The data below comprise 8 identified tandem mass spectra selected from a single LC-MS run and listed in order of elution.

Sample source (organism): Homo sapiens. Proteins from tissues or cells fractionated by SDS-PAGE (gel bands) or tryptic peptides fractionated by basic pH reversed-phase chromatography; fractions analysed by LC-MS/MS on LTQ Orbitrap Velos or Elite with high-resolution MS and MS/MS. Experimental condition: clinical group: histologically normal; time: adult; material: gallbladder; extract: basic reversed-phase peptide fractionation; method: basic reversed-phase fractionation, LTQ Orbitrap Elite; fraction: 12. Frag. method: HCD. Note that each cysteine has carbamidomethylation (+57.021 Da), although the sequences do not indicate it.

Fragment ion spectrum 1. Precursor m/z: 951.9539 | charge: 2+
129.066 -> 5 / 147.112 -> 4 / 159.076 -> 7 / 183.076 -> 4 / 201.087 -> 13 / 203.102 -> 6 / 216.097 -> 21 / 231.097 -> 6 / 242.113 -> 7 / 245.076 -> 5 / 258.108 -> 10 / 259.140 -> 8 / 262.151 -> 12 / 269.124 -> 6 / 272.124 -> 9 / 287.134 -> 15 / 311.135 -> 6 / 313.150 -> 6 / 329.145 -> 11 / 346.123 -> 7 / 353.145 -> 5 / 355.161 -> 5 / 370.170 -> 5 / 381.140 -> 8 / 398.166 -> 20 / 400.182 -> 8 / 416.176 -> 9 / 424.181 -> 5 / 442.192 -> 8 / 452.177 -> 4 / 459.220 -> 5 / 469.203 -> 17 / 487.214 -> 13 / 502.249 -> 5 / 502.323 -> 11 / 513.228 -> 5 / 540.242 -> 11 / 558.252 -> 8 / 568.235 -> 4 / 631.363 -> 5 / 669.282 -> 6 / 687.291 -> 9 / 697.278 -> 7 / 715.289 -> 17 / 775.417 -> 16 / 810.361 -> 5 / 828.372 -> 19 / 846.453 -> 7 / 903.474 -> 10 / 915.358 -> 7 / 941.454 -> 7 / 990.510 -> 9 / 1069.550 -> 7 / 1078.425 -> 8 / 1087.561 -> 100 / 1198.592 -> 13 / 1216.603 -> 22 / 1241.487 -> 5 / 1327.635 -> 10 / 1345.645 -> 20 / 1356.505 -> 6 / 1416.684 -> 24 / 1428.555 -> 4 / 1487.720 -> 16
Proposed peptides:
1) SAGAQ(deam)AAEEPSGAGSEELIK 99%
Precursor mass error: +4.1 ppm
Cleavages seen: 15 of 19
Explained peaks: 147.112: y1+ | 502.323: y4+ | 631.363: y5+ | 775.417: y7+ | 846.453: y8+ | 903.474: y9+ | 990.510: y10+ | 1087.561: y11+ | 1216.603: y12+ | 1345.645: y13+ | 1416.684: y14+ | 1487.720: y15+ | 159.076: b2+ | 216.097: b3+ | 287.134: b4+ | 416.176: b5+ | 487.214: b6+ | 558.252: b7+ | 687.291: b8+ | 1069.550: y11-H2O+ | 1198.592: y12-H2O+ | 1327.635: y13-H2O+ | 269.124: b4-H2O+ | 398.166: b5-H2O+ | 469.203: b6-H2O+ | 540.242: b7-H2O+ | 669.282: b8-H2O+ | 259.140: a4+ | 459.220: a6+ | 129.066: int AG | 201.087: int AQ(deam) | 242.113: int PSG | 258.108: int GAQ(deam) | 272.124: int AQ(deam)A | 313.150: int PSGA | 329.145: int AGAQ(deam) | 346.123: int SEE | 370.170: int PSGAG

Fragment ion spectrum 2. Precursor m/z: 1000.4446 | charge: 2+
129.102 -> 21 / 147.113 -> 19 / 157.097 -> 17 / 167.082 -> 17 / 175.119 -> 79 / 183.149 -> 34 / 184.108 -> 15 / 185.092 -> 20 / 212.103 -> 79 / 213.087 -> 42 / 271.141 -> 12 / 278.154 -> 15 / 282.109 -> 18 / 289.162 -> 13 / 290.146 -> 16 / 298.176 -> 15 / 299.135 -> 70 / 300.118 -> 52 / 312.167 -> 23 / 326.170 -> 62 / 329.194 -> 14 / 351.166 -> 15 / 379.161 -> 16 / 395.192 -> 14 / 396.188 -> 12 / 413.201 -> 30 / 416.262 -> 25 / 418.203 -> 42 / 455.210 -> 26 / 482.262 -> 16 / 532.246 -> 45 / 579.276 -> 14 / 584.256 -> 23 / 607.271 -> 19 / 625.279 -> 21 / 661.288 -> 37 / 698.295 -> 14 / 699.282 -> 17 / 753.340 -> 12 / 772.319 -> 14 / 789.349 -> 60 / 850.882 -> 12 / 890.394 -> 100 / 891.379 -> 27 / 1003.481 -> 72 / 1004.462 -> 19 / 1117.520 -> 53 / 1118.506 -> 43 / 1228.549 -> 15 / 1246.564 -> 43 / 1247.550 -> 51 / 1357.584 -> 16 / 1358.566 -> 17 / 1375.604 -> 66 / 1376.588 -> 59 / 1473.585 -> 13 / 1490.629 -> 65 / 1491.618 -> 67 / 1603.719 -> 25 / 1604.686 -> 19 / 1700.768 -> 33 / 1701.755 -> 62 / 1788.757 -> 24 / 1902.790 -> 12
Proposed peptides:
1) PN(deam)SPLDEENLTQENQDR 95%
Precursor mass error: -1.0 ppm
Cleavages seen: 15 of 16
Explained peaks: 175.119: y1+ | 290.146: y2+ | 418.203: y3+ | 532.246: y4+ | 661.288: y5+ | 789.349: y6+ | 890.394: y7+ | 1003.481: y8+ | 1117.520: y9+ | 1246.564: y10+ | 1375.604: y11+ | 1490.629: y12+ | 1603.719: y13+ | 1700.768: y14+ | 850.882: y14++ | 213.087: b2+ | 300.118: b3+ | 625.279: b6+ | 772.319: y6-NH3+ | 1228.549: y10-H2O+ | 1357.584: y11-H2O+ | 282.109: b3-H2O+ | 379.161: b4-H2O+ | 607.271: b6-H2O+ | 185.092: a2+ | 298.176: int SPL | 326.170: int PLD | 413.201: int N(deam)SPL | 455.210: int PLDE | 584.256: int PLDEE | 698.295: int PLDEEN

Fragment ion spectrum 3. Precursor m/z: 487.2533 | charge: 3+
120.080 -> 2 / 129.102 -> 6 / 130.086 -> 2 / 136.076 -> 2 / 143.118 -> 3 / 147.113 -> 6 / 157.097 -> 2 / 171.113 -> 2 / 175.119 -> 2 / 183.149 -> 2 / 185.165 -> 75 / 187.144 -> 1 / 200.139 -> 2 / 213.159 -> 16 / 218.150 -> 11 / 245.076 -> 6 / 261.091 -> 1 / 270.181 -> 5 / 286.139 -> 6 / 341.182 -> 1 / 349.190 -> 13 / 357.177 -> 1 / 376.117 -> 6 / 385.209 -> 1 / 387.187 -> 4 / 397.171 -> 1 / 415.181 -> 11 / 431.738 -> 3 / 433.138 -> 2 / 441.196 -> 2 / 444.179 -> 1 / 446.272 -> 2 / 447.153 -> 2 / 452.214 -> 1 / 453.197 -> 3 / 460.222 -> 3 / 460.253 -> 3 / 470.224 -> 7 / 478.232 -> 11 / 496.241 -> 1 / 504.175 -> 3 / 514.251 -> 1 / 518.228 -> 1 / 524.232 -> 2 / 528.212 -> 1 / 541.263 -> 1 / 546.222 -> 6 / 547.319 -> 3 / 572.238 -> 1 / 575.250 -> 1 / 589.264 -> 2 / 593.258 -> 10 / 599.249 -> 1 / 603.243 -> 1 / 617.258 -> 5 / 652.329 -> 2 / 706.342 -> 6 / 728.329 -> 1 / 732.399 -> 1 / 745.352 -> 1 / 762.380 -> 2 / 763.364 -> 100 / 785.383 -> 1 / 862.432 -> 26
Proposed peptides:
1) (carb)-RRNARGLDEMAK 90%
Precursor mass error: -6.4 ppm
Cleavages seen: 7 of 11
Explained peaks: 147.113: y1+ | 218.150: y2+ | 349.190: y3+ | 478.232: y4+ | 593.258: y5+ | 706.342: y6+ | 763.364: y7+ | 129.102: y1-H2O+ | 130.086: y1-NH3+ | 200.139: y2-H2O+ | 460.222: y4-H2O+ | 575.250: y5-H2O+ | 745.352: y7-H2O+ | 286.139: int GLD | 376.117: int DEM | 415.181: int GLDE | 447.153: int DEMA

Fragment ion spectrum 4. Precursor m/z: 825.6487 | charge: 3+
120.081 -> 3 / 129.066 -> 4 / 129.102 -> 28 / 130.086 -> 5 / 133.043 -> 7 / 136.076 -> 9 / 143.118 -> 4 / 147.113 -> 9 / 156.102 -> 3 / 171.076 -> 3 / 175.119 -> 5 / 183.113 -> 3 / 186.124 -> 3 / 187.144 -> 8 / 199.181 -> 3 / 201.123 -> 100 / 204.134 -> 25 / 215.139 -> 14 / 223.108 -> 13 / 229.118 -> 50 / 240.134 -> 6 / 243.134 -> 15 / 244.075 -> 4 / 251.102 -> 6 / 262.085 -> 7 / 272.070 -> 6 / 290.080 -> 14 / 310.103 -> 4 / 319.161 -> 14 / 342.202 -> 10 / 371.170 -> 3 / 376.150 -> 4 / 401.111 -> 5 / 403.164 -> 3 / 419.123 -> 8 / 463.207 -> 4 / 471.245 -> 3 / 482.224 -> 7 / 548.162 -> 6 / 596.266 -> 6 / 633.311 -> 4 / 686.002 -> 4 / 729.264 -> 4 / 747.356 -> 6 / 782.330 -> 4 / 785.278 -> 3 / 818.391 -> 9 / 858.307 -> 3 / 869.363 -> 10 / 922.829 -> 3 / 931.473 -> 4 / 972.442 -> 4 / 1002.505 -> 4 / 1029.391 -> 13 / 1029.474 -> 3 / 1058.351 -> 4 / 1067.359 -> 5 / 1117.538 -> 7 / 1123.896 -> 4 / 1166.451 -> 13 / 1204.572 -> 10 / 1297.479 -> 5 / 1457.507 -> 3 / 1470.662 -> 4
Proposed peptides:
1) DILECEEECMHCSGENYDGK 99%
Precursor mass error: +4.5 ppm
Cleavages seen: 15 of 19
Explained peaks: 147.113: y1+ | 204.134: y2+ | 319.161: y3+ | 482.224: y4+ | 596.266: y5+ | 782.330: y7+ | 869.363: y8+ | 1029.391: y9+ | 1166.451: y10+ | 729.264: y12++ | 858.307: y14++ | 922.829: y15++ | 1067.359: y17++ | 229.118: b2+ | 342.202: b3+ | 471.245: b4+ | 129.102: y1-H2O+ | 130.086: y1-NH3+ | 186.124: y2-H2O+ | 785.278: y13-NH3++ | 1058.351: y17-H2O++ | 201.123: a2+ | 215.139: int LE-CO | 243.134: int LE | 262.085: int EC-CO | 272.070: int EC-H2O | 290.080: int EC | 401.111: int ECE-H2O | 403.164: int LEC | 419.123: int ECE | 548.162: int ECEE | 133.043: C(cam) immonium | 136.076: Y immonium

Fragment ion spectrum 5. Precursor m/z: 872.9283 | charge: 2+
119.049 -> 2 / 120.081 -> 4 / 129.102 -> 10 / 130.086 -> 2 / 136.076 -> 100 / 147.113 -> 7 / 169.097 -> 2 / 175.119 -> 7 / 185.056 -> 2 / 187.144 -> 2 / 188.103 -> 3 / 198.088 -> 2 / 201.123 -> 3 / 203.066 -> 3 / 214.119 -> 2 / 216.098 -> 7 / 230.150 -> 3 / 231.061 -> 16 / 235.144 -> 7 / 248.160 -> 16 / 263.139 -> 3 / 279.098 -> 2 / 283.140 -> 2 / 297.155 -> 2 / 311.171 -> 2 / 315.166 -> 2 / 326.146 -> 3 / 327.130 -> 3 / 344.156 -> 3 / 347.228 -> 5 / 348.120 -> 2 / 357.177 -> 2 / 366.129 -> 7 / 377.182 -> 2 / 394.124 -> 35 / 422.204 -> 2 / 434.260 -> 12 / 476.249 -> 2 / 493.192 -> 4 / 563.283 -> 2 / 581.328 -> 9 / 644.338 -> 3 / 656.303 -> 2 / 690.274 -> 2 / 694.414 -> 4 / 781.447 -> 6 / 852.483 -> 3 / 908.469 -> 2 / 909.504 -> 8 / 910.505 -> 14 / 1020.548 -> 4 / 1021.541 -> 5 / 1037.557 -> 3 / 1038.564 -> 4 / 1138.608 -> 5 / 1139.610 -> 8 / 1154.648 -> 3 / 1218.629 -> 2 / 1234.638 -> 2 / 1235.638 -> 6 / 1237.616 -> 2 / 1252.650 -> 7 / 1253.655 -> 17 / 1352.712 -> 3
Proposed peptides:
1) DDYVNTQGASLFSVTK 99%
Precursor mass error: +6.0 ppm
Cleavages seen: 14 of 15
Explained peaks: 147.113: y1+ | 248.160: y2+ | 347.228: y3+ | 434.260: y4+ | 581.328: y5+ | 694.414: y6+ | 781.447: y7+ | 852.483: y8+ | 909.504: y9+ | 1037.557: y10+ | 1138.608: y11+ | 1252.650: y12+ | 231.061: b2+ | 394.124: b3+ | 493.192: b4+ | 129.102: y1-H2O+ | 130.086: y1-NH3+ | 230.150: y2-H2O+ | 1234.638: y12-H2O+ | 690.274: b6-H2O+ | 203.066: a2+ | 366.129: a3+ | 188.103: int NT-CO | 198.088: int NT-H2O | 201.123: int SL | 214.119: int VN | 216.098: int NT | 235.144: int YV-CO | 263.139: int YV | 279.098: int DY | 297.155: int VNT-H2O | 315.166: int VNT | 326.146: int NTQ-H2O | 344.156: int NTQ | 377.182: int YVN | 120.081: F immonium | 136.076: Y immonium | 1038.564: y10+ isotope

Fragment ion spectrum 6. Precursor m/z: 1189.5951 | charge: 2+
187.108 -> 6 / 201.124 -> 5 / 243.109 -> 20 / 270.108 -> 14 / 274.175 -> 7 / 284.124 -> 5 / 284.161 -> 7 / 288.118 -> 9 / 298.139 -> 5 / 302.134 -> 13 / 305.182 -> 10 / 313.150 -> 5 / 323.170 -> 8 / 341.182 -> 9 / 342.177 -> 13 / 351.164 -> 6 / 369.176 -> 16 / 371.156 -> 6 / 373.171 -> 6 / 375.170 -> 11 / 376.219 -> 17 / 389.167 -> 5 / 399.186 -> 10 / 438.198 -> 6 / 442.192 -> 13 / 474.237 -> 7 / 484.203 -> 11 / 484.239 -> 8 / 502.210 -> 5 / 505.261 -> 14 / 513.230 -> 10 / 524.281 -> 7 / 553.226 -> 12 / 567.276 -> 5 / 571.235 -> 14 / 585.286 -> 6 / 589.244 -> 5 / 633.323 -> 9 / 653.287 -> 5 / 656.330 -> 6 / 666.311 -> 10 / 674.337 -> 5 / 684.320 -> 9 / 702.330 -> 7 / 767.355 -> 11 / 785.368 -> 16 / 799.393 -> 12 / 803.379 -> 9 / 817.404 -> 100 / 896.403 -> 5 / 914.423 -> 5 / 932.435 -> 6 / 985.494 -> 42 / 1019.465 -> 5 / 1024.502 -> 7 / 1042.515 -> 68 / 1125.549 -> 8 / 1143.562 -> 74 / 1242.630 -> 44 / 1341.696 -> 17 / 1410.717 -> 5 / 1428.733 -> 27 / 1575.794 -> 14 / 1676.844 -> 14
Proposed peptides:
1) EASVDSLTFSVVTGPAPSQEAGTK 99%
Precursor mass error: +4.5 ppm
Cleavages seen: 16 of 23
Explained peaks: 305.182: y3+ | 376.219: y4+ | 505.261: y5+ | 633.323: y6+ | 817.404: y8+ | 985.494: y10+ | 1042.515: y11+ | 1143.562: y12+ | 1242.630: y13+ | 1341.696: y14+ | 1428.733: y15+ | 1575.794: y16+ | 1676.844: y17+ | 288.118: b3+ | 502.210: b5+ | 589.244: b6+ | 702.330: b7+ | 803.379: b8+ | 799.393: y8-H2O+ | 1024.502: y11-H2O+ | 1125.549: y12-H2O+ | 1410.717: y15-H2O+ | 270.108: b3-H2O+ | 369.176: b4-H2O+ | 484.203: b5-H2O+ | 571.235: b6-H2O+ | 684.320: b7-H2O+ | 785.368: b8-H2O+ | 932.435: b9-H2O+ | 1019.465: b10-H2O+ | 674.337: a7+ | 187.108: int SV | 201.124: int SL | 284.124: int SVD-H2O | 302.134: int SVD | 313.150: int PSQ | 323.170: int GPAP | 373.171: int ASVD | 389.167: int SVDS | 442.192: int PSQE | 513.230: int PSQEA

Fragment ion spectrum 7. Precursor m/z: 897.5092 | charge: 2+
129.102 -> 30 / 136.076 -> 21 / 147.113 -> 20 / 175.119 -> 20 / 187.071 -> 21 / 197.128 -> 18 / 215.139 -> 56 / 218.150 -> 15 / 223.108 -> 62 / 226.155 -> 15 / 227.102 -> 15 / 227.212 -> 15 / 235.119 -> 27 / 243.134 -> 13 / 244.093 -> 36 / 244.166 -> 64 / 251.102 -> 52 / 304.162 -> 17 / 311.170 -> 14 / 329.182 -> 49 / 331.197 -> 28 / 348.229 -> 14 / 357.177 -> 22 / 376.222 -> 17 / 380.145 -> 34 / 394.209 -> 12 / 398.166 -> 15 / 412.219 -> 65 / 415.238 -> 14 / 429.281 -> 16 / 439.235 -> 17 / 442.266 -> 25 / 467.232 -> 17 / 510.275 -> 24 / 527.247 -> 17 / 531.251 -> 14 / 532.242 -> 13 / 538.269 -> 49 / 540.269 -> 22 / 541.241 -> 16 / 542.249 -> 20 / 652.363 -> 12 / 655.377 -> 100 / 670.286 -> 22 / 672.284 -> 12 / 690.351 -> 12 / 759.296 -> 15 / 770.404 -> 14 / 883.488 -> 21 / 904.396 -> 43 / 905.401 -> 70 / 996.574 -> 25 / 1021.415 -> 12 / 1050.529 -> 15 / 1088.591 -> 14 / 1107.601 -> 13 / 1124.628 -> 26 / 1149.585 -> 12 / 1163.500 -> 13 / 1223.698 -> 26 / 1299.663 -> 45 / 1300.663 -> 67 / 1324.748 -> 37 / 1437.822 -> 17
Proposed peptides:
1) GEGLLTVQILDPEGKPK 99%
Precursor mass error: +5.8 ppm
Cleavages seen: 13 of 16
Explained peaks: 147.113: y1+ | 244.166: y2+ | 429.281: y4+ | 655.377: y6+ | 770.404: y7+ | 883.488: y8+ | 996.574: y9+ | 1124.628: y10+ | 1223.698: y11+ | 1324.748: y12+ | 1437.822: y13+ | 187.071: b2+ | 244.093: b3+ | 357.177: b4+ | 129.102: y1-H2O+ | 226.155: y2-H2O+ | 1107.601: y10-NH3+ | 652.363: b7-H2O+ | 329.182: a4+ | 412.219: int PEGK | 442.266: int LTVQ

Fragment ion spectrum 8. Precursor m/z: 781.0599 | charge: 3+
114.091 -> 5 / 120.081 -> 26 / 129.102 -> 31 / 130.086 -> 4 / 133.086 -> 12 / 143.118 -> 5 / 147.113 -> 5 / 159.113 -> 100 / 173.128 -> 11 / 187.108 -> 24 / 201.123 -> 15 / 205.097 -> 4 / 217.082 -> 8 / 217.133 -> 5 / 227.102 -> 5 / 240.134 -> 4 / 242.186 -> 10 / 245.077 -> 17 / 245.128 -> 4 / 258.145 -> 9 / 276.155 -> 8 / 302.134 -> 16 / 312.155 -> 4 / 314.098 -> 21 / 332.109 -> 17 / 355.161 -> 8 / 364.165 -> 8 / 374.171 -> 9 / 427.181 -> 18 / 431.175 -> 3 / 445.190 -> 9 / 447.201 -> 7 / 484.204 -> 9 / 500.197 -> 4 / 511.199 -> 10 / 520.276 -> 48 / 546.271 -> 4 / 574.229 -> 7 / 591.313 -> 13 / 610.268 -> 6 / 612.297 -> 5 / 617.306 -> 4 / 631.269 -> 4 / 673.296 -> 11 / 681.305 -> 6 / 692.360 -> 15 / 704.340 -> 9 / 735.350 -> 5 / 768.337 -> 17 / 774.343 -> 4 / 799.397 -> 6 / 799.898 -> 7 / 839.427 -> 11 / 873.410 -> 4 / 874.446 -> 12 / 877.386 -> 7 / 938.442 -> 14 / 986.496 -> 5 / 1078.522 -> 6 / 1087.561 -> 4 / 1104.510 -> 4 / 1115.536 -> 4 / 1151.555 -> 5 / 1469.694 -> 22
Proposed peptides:
1) SVDESIIKPEQEFFTAPFEK 99%
Precursor mass error: +2.3 ppm
Cleavages seen: 13 of 19
Explained peaks: 147.113: y1+ | 276.155: y2+ | 520.276: y4+ | 591.313: y5+ | 692.360: y6+ | 839.427: y7+ | 986.496: y8+ | 1115.536: y9+ | 1469.694: y12+ | 735.350: y12++ | 799.397: y13++ | 187.108: b2+ | 302.134: b3+ | 431.175: b4+ | 129.102: y1-H2O+ | 130.086: y1-NH3+ | 258.145: y2-H2O+ | 500.197: b5-H2O+ | 159.113: a2+ | 173.128: int SI-CO | 201.123: int SI | 217.082: int ES | 217.133: int PF-CO | 227.102: int PE | 242.186: int IK | 245.077: int DE | 245.128: int PF | 314.098: int DES-H2O | 332.109: int DES | 355.161: int PEQ | 374.171: int PFE | 445.190: int DESI | 484.204: int PEQE | 631.269: int PEQEF | 120.081: F immonium | 799.898: y13++ isotope